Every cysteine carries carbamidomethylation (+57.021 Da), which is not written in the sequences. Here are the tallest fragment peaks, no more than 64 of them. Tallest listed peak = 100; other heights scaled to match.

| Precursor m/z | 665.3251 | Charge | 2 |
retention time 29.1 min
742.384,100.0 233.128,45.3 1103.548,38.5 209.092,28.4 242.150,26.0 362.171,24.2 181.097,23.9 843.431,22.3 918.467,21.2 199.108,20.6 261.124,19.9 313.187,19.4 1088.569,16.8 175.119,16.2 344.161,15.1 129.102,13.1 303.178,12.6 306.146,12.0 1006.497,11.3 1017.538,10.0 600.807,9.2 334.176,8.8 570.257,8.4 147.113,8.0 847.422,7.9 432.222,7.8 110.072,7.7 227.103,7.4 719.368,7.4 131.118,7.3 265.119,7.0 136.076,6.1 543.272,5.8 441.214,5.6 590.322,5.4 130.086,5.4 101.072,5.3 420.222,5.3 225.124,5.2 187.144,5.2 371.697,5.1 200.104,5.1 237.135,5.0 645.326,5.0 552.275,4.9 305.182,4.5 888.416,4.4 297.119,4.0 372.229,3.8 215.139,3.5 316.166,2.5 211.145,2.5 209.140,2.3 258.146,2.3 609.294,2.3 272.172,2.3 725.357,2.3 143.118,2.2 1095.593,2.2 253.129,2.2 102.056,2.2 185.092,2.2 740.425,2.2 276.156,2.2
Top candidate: EPPYTPNVEQR
Confidence: 0.99
PTMs: none; Elemental formula: C58H88N16O20; Explained intensity: 62%; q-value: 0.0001; Protein match: Peptidase, S9B (Dipeptidyl peptidase IV) subfamily (MXAN_6038, Q1CZK0); Taxon: Myxococcus xanthus; Neutral mass: 1328.636 Da; Order not fixed by the main ion series: N7-V8
Fragment annotation:
742.384,100.0[y6+] 233.128,45.3[internal PY-CO] 1103.548,38.5[y9+] 209.092,28.4[b2-H2O+] 242.150,26.0[unknown] 362.171,24.2[internal PYT] 181.097,23.9[unknown] 843.431,22.3[y7+] 918.467,21.2[unknown] 199.108,20.6[a2+] 261.124,19.9[internal PY] 313.187,19.4[unknown] 1088.569,16.8[unknown] 175.119,16.2[y1+] 344.161,15.1[internal PYT-H2O] 129.102,13.1[unknown] 303.178,12.6[y2+] 306.146,12.0[b3-H2O+] 1006.497,11.3[y8+] 1017.538,10.0[unknown] 600.807,9.2[y10++] 334.176,8.8[unknown] 570.257,8.4[b5-H2O+] 147.113,8.0[unknown] 847.422,7.9[unknown] 432.222,7.8[y3+] 110.072,7.7[unknown] 227.103,7.4[b2+] 719.368,7.4[unknown] 131.118,7.3[unknown] 265.119,7.0[internal YT] 136.076,6.1[imm(Y)] 543.272,5.8[y9-H2O++] 441.214,5.6[unknown] 590.322,5.4[unknown] 130.086,5.4[unknown] 101.072,5.3[imm(Q)] 420.222,5.3[unknown] 225.124,5.2[unknown] 187.144,5.2[unknown] 371.697,5.1[y6++] 200.104,5.1[unknown] 237.135,5.0[unknown] 645.326,5.0[y5+] 552.275,4.9[y9++] 305.182,4.5[unknown] 888.416,4.4[unknown] 297.119,4.0[unknown] 372.229,3.8[unknown] 215.139,3.5[unknown] 316.166,2.5[unknown] 211.145,2.5[unknown] 209.140,2.3[unknown] 258.146,2.3[unknown] 609.294,2.3[unknown] 272.172,2.3[unknown] 725.357,2.3[y6-NH3+] 143.118,2.2[unknown] 1095.593,2.2[unknown] 253.129,2.2[unknown] 102.056,2.2[a1+] 185.092,2.2[unknown] 740.425,2.2[unknown] 276.156,2.2[unknown]
Probable second peptide in the scan: LQAVAQEAVASSR [z=2] - b2+ = 242.150; b3+ = 313.187; y4+ = 420.222; y6+ = 590.322; y7+ = 719.368; y8+ = 847.422; y9+ = 918.467; y10+ = 1017.538; y11+ = 1088.569

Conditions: The biological source of the sample is Myxococcus xanthus DK 1622. The sample: strain: DK1622 derivative. The enzyme used for digestion was trypsin. These spectra were measured on Q Exactive.